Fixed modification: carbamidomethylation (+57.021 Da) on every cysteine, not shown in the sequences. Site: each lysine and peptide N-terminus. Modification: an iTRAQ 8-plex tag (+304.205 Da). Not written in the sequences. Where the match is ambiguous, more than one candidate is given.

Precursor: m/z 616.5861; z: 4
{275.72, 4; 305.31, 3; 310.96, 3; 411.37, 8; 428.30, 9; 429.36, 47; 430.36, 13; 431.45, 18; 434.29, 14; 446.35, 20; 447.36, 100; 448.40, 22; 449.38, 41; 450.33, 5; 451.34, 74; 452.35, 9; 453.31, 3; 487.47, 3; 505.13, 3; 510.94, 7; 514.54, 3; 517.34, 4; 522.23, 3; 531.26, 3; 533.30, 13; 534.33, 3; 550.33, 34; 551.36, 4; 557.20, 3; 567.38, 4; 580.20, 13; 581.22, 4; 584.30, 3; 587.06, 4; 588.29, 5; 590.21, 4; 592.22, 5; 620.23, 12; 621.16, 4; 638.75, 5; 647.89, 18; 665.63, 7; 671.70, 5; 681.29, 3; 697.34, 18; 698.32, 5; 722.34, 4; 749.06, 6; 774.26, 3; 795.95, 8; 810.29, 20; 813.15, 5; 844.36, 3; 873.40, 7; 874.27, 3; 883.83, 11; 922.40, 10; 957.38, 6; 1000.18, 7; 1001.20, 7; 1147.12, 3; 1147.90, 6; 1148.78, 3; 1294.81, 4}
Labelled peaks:
y1: 451.34
y2: 550.33
y2²⁺: 275.72
y3: 697.34
y4: 844.36
y9²⁺: 722.34
y10²⁺: 795.95
y13²⁺: 922.40
b2: 533.30
b3: 620.23
b5: 774.26
b6: 873.40
b8²⁺: 567.38
b10²⁺: 681.29
b12²⁺: 810.29
b13²⁺: 883.83
a3: 592.22
b1 or y1-NH3: 434.29
y1 13C: 452.35
b2 13C: 534.33
y2 13C: 551.36
b3 13C: 621.16
y3 13C: 698.32
b6 13C: 874.27
Top hit: EVSPGVM[Oxidation]LDIEEFFVK
ID confidence: very high, 99%
PTMs: oxidation on M7 | Calculated mass: 2462.3228 Da | Matched intensity: 39% | Cleavages seen: 11 of 15 | Source protein: Chromodomain helicase DNA binding protein 9 (Chd9, A0A0G2JXQ2) | Precursor neutral mass: 2462.315 Da | Residues whose order the peaks leave open: E1-V2, P4-G5, D9-I10

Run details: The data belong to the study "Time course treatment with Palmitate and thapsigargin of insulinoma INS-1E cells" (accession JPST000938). Sampled organism(s): Rattus rattus. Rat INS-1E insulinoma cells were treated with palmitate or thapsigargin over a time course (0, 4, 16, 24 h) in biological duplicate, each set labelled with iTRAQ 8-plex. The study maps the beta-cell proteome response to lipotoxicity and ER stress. Sample conditions: material: INS-1E insulinoma cells; strain: INS-1E. The proteins underwent trypsin digestion. Tandem mass spectra were obtained on LTQ Orbitrap Velos by means of CID fragmentation. Expect fragment mass errors of up to 0.5 m/z.